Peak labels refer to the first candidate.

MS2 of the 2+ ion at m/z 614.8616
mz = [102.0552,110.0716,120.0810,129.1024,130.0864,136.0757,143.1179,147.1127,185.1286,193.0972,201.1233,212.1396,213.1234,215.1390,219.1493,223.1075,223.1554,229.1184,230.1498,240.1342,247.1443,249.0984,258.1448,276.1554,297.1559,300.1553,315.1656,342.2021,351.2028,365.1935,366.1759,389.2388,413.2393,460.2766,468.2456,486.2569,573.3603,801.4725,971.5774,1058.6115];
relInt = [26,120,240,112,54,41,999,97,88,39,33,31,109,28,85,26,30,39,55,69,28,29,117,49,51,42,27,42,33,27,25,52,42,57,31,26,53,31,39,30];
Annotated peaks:
- 147.1127: y1
- 276.1554: y2
- 389.2388: y3
- 460.2766: y4
- 573.3603: y5
- 801.4725: y7
- 971.5774: y9
- 1058.6115: y10
- 258.1448: b2
- 315.1656: b3
- 129.1024: y1-18
- 130.0864: y1-17
- 240.1342: b2-18
- 297.1559: b3-18
- 143.1179: a1
- 230.1498: a2
- 185.1286: LA internal
- 201.1233: LD-28 internal
- 229.1184: LD internal
- 300.1553: DLA internal
- 342.2021: LLD internal
- 413.2393: LDLA internal
- 102.0552: E immonium
Ranking:
1. (cam)-LSGLLDLALEK	fairly high
PTMs: carbamidomethylation on the N-terminus
Molecular formula: C55H97N13O18
Monoisotopic mass: 1227.7075 Da
Bond coverage: 9 of 10
Neutral mass: 1227.709 Da

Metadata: Taxon: Rattus norvegicus. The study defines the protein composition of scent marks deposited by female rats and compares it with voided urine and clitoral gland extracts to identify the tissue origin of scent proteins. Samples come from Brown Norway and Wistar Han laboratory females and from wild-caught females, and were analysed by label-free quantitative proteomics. Recorded for this sample: method: nanoLC-MS/MS, data-dependent acquisition, label-free. Peptides were produced with trypsin as the protease.